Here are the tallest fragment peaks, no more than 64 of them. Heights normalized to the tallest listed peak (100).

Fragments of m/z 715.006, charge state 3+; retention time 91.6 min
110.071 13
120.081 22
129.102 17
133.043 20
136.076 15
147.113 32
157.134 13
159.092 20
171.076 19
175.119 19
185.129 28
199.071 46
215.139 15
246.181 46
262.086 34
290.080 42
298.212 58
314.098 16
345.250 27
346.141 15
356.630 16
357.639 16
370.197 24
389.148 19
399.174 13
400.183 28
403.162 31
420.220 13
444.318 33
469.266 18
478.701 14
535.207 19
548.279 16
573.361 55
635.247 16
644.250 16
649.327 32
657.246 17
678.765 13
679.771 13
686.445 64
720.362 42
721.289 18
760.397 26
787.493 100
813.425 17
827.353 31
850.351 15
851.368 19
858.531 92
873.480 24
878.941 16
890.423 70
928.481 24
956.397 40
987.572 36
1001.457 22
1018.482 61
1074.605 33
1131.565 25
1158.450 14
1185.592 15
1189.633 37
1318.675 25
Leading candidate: C(cam)EVM(ox)HGIE(-h2o)DSEATLEVVVK - 25%; else C(cam)E(-h2o)VM(ox)HGIEDSEATLEVVVK - 10%; else anything else - 65%
Peak annotations for the leading candidate:
ion	m/z
immonium H	110.071
y1-18	129.102
a1	133.043
y1	147.113
TL internal	215.139
y2	246.181
a2	262.086
b2	290.080
VVV internal	298.212
E(-h2o)DS internal	314.098
y3	345.250
b6-18^2	356.630
b3	389.148
y4	444.318
b9^2	535.207
y5	573.361
b12^2	678.765
y6	686.445
y7	787.493
b15^2	850.351
y8	858.531
y9	987.572
y10	1074.605
y11	1189.633

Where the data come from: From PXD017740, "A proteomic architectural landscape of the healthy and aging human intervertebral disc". Sampled organism(s): Homo sapiens. Conditions of this sample: material: intervertebral disc; extract: 4M guanidine hydrochloride extract, tryptic peptides; fraction: high pH reversed-phase fraction 2. The digestion used trypsin. MS/MS on Orbitrap Fusion Lumos, fragmentation by HCD.